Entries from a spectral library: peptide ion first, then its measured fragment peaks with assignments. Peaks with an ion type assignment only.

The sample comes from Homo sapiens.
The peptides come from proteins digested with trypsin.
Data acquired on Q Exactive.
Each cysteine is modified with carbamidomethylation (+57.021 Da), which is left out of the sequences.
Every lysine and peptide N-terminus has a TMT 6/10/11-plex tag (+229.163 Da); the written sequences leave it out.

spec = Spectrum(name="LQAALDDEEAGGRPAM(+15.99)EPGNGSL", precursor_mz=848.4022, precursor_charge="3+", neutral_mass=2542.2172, msms=[(102.0549, 13, "imm E"), (201.1219, 9, "y2-H2O"), (230.1686, 18, "tag ion"), (360.1029, 7, "int DDE"), (471.3108, 10, "b2"), (542.3458, 13, "b3"), (613.3835, 46, "b4"), (726.4664, 32, "b5"), (778.3932, 77, "b13++"), (841.4908, 26, "b6"), (862.4363, 20, "b15++"), (935.9557, 29, "b16++"), (956.5170, 27, "b7"), (1000.4757, 100, "b17++"), (1198.0493, 28, "b22-NH3++")])
P(correct): 90%

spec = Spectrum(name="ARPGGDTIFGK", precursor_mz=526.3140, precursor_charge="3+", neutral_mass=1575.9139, msms=[(120.0817, 19, "imm F"), (229.1594, 6, "b2++"), (230.1715, 28, "tag ion"), (290.6874, 4, "y3++"), (327.1306, 5, "int PGGD"), (376.2759, 12, "y1"), (392.2201, 100, "b6++"), (433.2984, 48, "y2"), (433.7401, 7, "b7-H2O++"), (440.2841, 10, "b2-NH3"), (442.7440, 22, "b7++"), (499.2865, 13, "b8++"), (580.3679, 65, "y3"), (693.4486, 12, "y4"), (766.4055, 12, "b6-NH3"), (783.4298, 11, "b6"), (794.4990, 30, "y5"), (884.4780, 8, "b7")])
P(correct): 99%